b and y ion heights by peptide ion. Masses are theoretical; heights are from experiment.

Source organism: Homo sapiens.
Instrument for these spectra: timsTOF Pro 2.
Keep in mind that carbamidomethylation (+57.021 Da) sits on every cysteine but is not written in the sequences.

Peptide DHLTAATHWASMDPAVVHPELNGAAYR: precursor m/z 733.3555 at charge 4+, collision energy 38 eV
(253.093;71) [b2]
(366.177;86) [b3]
(467.225;51) [b4]
(480.257;69) [y4]
(495.754;75) [y9^2+]
(517.246;54) [b9^2+]
(537.278;46) [y5]
(538.262;64) [b5]
(609.299;68) [b6]
(651.321;11) [y6]
(710.347;34) [b7]
(719.314;69) [b13^2+]
(747.397;59) [y14^2+]
(767.841;100) [b14^2+]
(803.359;72) [b15^2+]
(852.894;51) [b16^2+]
(1104.522;27) [b10]
(1437.622;44) [b13]

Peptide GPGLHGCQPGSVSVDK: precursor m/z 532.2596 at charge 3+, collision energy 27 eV
(262.140;38) [y2]
(394.711;57) [y8^2+]
(448.240;51) [y4]
(462.246;61) [b5]
(524.735;55) [b11^2+]
(547.309;32) [y5]
(634.341;24) [y6]
(679.298;48) [b7]
(691.362;83) [y7]
(788.415;34) [y8]
(807.357;100) [b8]
(1133.526;24) [y11]

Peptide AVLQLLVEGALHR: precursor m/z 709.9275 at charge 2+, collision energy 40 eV
(284.197;44) [b3]
(312.178;21) [y2]
(412.255;46) [b4]
(425.262;28) [y3]
(525.340;16) [b5]
(553.320;27) [y5]
(638.424;60) [b6]
(682.363;59) [y6]
(781.432;100) [y7]
(866.535;19) [b8]
(894.516;52) [y8]
(1007.600;42) [y9]
(1107.677;21) [b11]
(1135.658;29) [y10]

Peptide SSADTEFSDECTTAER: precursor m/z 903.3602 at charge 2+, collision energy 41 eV
(361.135;44) [b4]
(375.199;25) [y3]
(462.183;100) [b5]
(476.246;33) [y4]
(577.294;53) [y5]
(591.226;59) [b6]
(737.325;91) [y6]
(738.294;57) [b7]
(825.326;39) [b8]
(866.367;46) [y7]
(940.353;25) [b9]
(981.394;88) [y8]
(1068.426;51) [y9]
(1069.396;53) [b10]
(1215.495;70) [y10]
(1229.426;23) [b11]
(1330.474;30) [b12]
(1344.537;36) [y11]

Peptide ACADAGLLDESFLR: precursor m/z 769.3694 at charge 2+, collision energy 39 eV
(418.139;44) [b4]
(489.176;43) [b5]
(522.303;48) [y4]
(546.198;65) [b6]
(651.346;31) [y5]
(766.373;100) [y6]
(879.457;75) [y7]
(992.541;31) [y8]
(1049.563;43) [y9]
(1120.600;35) [y10]
(1235.627;5) [y11]
(1306.664;54) [y12]

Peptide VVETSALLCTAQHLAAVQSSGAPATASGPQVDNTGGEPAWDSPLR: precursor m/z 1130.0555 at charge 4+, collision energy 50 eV
(288.203;59) [y2]
(471.246;100) [y8^2+]
(472.288;60) [y4]
(587.315;96) [y5]
(700.334;32) [y13^2+]
(700.388;34) [b7]
(705.856;98) [b13^2+]
(773.394;30) [y6]
(797.917;57) [b15^2+]
(882.969;52) [b17^2+]
(941.484;43) [y8]
(948.448;78) [y18^2+]
(1127.548;61) [y10]
(1162.051;52) [y23^2+]
(1311.663;22) [b27^2+]

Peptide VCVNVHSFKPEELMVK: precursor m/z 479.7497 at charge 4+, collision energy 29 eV
(246.181;74) [y2]
(260.106;58) [b2]
(359.175;63) [b3]
(472.226;42) [b8^2+]
(473.218;100) [b4]
(490.306;37) [y4]
(619.348;84) [y5]
(672.853;50) [y11^2+]
(748.391;49) [y6]
(828.943;72) [y14^2+]
(845.444;37) [y7]
(973.539;61) [y8]
(1071.540;39) [b9]
(1297.636;36) [b11]

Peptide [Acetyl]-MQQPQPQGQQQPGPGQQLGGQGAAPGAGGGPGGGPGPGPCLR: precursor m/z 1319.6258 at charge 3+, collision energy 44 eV
(430.175;73) [b3]
(655.287;56) [b5]
(682.330;39) [y16^2+]
(699.361;51) [y6]
(759.368;90) [y18^2+]
(794.886;59) [y19^2+]
(853.435;26) [y8]
(858.915;100) [y21^2+]
(880.398;54) [b7]
(910.456;31) [y9]
(1065.478;38) [b9]
(1178.573;28) [y13]
(1292.616;78) [y15]
(1318.641;18) [y31^2+]
(1321.595;45) [b11]
(1363.654;71) [y16]

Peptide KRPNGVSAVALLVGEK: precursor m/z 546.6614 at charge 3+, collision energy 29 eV
(432.245;85) [y4]
(455.267;92) [b9^2+]
(496.299;100) [b4]
(545.329;88) [y5]
(658.413;98) [y6]
(729.451;68) [y7]
(810.458;96) [b8]
(828.519;64) [y8]
(986.588;45) [y10]

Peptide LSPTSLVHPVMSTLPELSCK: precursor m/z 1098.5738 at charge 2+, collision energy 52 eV
(394.175;100) [y3]
(486.256;66) [b5]
(507.260;34) [y4]
(636.302;95) [y5]
(698.408;62) [b7]
(733.355;53) [y6]
(835.467;74) [b8]
(1361.680;30) [y12]

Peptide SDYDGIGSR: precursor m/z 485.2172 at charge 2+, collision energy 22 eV
(203.066;72) [b2]
(319.172;71) [y3]
(366.130;27) [b3]
(432.257;36) [y4]
(481.157;21) [b4]
(489.278;100) [y5]
(538.178;37) [b5]
(604.305;79) [y6]
(651.262;37) [b6]
(708.284;26) [b7]
(767.368;89) [y7]
(882.395;25) [y8]

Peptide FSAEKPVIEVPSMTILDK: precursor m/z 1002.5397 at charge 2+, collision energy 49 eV
(262.140;68) [y2]
(306.145;32) [b3]
(375.224;44) [y3]
(435.187;54) [b4]
(563.282;42) [b5]
(589.356;27) [y5]
(660.335;7) [b6]
(759.404;37) [b7]
(807.428;61) [y7]
(872.488;40) [b8]
(904.481;46) [y8]
(1001.530;24) [b9]
(1003.549;100) [y9]
(1100.599;5) [b10]
(1132.592;5) [y10]
(1245.676;27) [y11]
(1344.744;25) [y12]
(1441.797;14) [y13]

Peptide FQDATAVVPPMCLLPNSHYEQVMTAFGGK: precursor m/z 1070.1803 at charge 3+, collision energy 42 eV
(276.134;38) [b2]
(391.161;55) [b3]
(408.224;71) [y4]
(462.198;30) [b4]
(563.246;47) [b5]
(580.309;41) [y6]
(634.283;60) [b6]
(711.349;58) [y7]
(733.352;50) [b7]
(810.418;46) [y8]
(832.420;100) [b8]
(833.388;62) [y15^2+]
(938.476;37) [y9]
(1026.526;41) [b10]
(1071.511;37) [b19^2+]
(1140.534;44) [y20^2+]
(1189.061;84) [y21^2+]
(1230.582;30) [y11]
(1238.595;57) [y22^2+]
(1288.129;48) [y23^2+]
(1323.647;68) [y24^2+]
(1374.171;49) [y25^2+]
(1467.203;35) [y27^2+]